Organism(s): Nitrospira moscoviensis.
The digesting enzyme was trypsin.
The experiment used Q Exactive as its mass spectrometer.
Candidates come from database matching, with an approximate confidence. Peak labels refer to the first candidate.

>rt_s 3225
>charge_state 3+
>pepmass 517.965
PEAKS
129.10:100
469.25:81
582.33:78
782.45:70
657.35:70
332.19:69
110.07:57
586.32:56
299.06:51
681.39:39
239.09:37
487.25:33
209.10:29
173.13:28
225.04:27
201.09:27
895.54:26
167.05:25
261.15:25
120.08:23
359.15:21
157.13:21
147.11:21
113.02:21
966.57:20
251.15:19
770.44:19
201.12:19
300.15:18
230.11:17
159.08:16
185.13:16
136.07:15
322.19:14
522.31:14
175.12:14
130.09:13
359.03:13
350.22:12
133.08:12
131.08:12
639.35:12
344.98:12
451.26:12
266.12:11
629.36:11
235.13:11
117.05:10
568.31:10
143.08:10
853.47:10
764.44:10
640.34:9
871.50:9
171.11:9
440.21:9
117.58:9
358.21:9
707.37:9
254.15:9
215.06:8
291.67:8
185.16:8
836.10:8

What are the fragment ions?
  147.11 y1 +K
  261.15 y3 +GG
  131.08 y3++
  332.19 y4 +A
  469.25 y5 +H
  235.13 y5++
  582.33 y6 +L
  291.67 y6++
  681.39 y7 +V
  782.45 y8 +T
  895.54 y9 +L
  966.57 y10 +A
  358.21 b4
  487.25 b5 +E
  586.32 b6 +V
  657.35 b7 +A
  770.44 b8 +L
  871.50 b9 +T
  129.10 y1-H2O
  130.09 y1-NH3
  764.44 y8-H2O
  568.31 b6-H2O
  639.35 b7-H2O
  640.34 b7-NH3
  853.47 b9-H2O
  629.36 a7
  143.08 int AA
  157.13 int AL-CO
  159.08 int SA
  171.11 int VA
  173.13 int TV-CO
  185.13 int AL
  201.09 int AE
  201.12 int TV
  209.10 int HA
  230.11 int SAA
  251.15 int LH
  266.12 int HAG
  300.15 int AEV
  322.19 int LHA
  350.22 int VLH
  359.15 int SAAE
  451.26 int TVLH
  110.07 immonium H

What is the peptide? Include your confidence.
KSAAEVALTVLHAGGK
Conf.: confident

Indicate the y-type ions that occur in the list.
y1, y3, y4, y5, y6, y7, y8, y9 and y10.

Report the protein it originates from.
DNA gyrase subunit B (gyrB, A0A0K2G792), residues 97 to 112.

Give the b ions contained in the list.
b4, b5, b6, b7, b8 and b9.

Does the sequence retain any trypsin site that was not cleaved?
1 found, after K1.